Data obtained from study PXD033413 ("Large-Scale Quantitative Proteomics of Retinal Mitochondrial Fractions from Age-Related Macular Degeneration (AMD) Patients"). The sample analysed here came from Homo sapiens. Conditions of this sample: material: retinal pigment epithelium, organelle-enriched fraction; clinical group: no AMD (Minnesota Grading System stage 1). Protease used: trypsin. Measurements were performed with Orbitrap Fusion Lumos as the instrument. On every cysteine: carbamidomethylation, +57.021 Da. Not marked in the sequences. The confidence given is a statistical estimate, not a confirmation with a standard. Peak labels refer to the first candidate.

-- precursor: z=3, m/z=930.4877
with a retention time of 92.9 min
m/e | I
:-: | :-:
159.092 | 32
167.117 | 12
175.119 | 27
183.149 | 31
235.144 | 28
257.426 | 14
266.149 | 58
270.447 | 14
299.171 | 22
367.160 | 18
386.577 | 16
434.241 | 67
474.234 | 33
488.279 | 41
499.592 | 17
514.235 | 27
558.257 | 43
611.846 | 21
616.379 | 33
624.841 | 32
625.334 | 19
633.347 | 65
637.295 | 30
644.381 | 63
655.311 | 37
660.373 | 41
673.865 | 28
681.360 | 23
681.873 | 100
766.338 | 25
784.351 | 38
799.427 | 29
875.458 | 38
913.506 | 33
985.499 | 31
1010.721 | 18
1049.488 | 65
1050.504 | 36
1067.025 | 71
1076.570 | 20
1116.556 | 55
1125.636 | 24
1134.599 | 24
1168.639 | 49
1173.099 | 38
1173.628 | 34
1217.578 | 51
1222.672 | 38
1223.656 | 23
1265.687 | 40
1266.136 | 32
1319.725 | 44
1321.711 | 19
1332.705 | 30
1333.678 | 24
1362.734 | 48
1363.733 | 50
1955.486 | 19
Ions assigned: 488.279 y4, 913.506 y8, 1168.639 y11, 1265.687 y12, 633.347 y12^2, 1362.734 y13, 681.873 y13^2, 655.311 b6, 784.351 b7, 1049.488 b10, 1217.578 b12, 799.427 y7-NH3, 624.841 y12-NH3^2, 1321.711 y26-H2O^2, 474.234 b5-H2O, 637.295 b6-H2O, 766.338 b7-H2O, 266.149 internal-PPA, 434.241 internal-PPAPA, 558.257 internal-PPAYE, 1363.733 y13 M+1
Leading candidate: EPPPAYEPPAPAPLPPPSAPSLQPSR[+0.9840]K, 0.40 / other, 0.60